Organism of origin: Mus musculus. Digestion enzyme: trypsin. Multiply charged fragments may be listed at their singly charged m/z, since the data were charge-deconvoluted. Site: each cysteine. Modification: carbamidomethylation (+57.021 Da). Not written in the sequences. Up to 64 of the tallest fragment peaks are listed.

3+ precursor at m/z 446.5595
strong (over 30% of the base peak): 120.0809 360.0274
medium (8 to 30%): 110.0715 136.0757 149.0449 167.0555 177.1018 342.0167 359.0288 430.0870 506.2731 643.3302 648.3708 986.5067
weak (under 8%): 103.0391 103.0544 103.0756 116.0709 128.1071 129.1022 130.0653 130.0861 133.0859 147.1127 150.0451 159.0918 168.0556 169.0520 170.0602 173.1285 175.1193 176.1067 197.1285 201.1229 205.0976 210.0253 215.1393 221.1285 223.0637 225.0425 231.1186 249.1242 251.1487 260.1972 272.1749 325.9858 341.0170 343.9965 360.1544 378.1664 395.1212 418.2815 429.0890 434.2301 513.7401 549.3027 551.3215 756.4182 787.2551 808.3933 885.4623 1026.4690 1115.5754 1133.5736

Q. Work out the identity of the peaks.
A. 175.1193 -> y1 +R, 506.2731 -> y4 +PYA, 643.3302 -> y5 +H, 756.4182 -> y6 +I, 885.4623 -> y7 +E, 986.5067 -> y8 +T, 1133.5736 -> y9 +F, 205.0976 -> b2 +GF, 434.2301 -> y7-H2O++, 1115.5754 -> y9-H2O, 177.1018 -> a2, 360.1544 -> internal FTE-H2O, 378.1664 -> internal FTE, 110.0715 -> Imm-H, 120.0809 -> Imm-F, 136.0757 -> Imm-Y

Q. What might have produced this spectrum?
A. GFFTEIHPYAR 99%

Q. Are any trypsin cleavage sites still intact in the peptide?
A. No site was missed.

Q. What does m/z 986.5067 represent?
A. That's y8 at m/z 986.5067, in other words the last 8 residues (TEIHPYAR), charge 1+.